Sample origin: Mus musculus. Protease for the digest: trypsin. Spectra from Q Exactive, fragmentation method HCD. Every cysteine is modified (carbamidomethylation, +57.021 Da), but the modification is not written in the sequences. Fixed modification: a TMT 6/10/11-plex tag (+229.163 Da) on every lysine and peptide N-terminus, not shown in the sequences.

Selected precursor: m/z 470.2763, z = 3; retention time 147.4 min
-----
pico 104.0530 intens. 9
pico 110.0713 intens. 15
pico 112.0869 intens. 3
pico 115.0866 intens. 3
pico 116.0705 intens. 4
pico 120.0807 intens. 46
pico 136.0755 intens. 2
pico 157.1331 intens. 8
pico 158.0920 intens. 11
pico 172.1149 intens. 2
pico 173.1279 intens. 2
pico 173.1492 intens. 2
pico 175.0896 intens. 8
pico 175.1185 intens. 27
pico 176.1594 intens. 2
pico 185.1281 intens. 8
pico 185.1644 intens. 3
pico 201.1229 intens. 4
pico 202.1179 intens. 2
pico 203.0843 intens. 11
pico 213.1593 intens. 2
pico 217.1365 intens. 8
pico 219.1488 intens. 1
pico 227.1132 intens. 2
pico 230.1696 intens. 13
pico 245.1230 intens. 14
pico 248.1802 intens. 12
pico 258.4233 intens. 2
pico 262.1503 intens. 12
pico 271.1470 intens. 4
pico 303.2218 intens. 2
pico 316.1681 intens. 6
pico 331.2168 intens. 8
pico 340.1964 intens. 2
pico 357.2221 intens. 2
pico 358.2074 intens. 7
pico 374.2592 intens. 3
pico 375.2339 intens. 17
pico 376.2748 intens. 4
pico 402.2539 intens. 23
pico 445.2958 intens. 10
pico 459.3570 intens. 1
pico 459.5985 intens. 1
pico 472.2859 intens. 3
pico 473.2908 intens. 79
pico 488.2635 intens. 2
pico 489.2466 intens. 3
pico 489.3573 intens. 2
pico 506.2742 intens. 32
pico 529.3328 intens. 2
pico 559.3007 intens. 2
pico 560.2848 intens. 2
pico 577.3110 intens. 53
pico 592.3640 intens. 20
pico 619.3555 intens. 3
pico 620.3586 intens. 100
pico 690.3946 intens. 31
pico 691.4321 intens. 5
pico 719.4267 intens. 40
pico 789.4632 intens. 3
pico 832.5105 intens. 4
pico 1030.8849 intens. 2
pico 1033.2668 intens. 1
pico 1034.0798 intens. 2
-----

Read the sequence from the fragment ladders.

With m/z 470.2763 and charge 3+, the precursor has a neutral mass of 1407.807 Da.

y series from the C-terminal end, starting value H2O + H+ (19.018):
y1 175.1185: +156.1007 = R
y2 262.1503: +87.0318 = S
y3 375.2339: +113.0836 = L/I
y4 506.2742: +131.0403 = M
y5 577.3110: +71.0368 = A
y6 690.3946: +113.0836 = L/I
y7 789.4632: +99.0686 = V
Step from the last y ion to MH+: 619.35 = a stretch of undetermined residues

Beginning at a proton (1.007), read the b ions from the N-terminus:
b1 331.2168: +330.2095 = T with the terminal +229.16
b2 402.2539: +71.0371 = A
b3 473.2908: +71.0369 = A
b4 620.3586: +147.0678 = F
b5 719.4267: +99.0681 = V
b6 832.5105: +113.0838 = L/I

Match: TAAFVLAMLSR, calculated mass 1407.811 Da. The mass differences alone cannot distinguish L from I.

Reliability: 99%
Annotated peaks:
175.12  y_1
262.15  y_2
375.23  y_3
506.27  y_4
577.31  y_5
690.39  y_6
789.46  y_7
331.22  b_1
402.25  b_2
473.29  b_3
620.36  b_4
719.43  b_5
832.51  b_6
158.09  y_1-NH3
245.12  y_2-NH3
357.22  y_3-H2O
358.21  y_3-NH3
488.26  y_4-H2O
489.25  y_4-NH3
559.30  y_5-H2O
560.28  y_5-NH3
303.22  a_1
374.26  a_2
445.30  a_3
592.36  a_4
691.43  a_5
157.13  internal-LA-CO
173.13  internal-LS-CO
175.09  internal-AM-CO
185.13  internal-LA
185.16  internal-VL-CO
201.12  internal-LS
203.08  internal-AM
213.16  internal-VL
316.17  internal-LAM
104.05  immonium M
112.09  immonium R-NH3
120.08  immonium F
230.17  intact tag